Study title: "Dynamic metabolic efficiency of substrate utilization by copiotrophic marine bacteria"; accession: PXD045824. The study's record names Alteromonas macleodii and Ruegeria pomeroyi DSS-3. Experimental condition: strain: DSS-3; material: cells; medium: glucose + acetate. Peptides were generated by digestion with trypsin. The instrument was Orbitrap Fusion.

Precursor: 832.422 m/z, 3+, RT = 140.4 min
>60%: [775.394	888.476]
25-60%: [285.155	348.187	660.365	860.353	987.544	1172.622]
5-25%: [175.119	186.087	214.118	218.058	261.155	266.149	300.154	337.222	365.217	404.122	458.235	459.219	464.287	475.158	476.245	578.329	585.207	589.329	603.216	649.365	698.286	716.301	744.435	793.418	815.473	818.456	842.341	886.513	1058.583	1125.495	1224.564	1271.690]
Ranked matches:
- GC[+57.0215]GEAGAIGSPPAVVNAVIDALQSGGK [99%]
Modifications: carbamidomethylation on C2; Elemental formula: C105H175N31O37S; Intensity explained: 90%; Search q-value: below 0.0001; Organism: Ruegeria pomeroyi; Order not fixed by the main ion series: G1-C2, G3-E4, G6-A7, G9-S10, P11-A13, G25-K27
Fragment matches:
888.476  y9
775.394  y8
987.544  y10
348.187  y4
1172.622  y12
660.365  y7
285.155  internal-VNA
860.353  b10
716.301  b8
1125.495  b13
476.245  y5
589.329  y6
1224.564  b14
818.456  y17^2
1058.583  y11
365.217  internal-PPAV
266.149  internal-PPA
214.118  internal-VN
842.341  b10-H2O
603.216  b7
578.329  internal-PPAVVN
459.219  y5-NH3
300.154  internal-IDA
261.155  y3
464.287  internal-PPAVV
218.058  b2
1271.690  y13
585.207  b7-H2O
186.087  internal-NA
698.286  b8-H2O
404.122  b4
458.235  y5-H2O
475.158  b5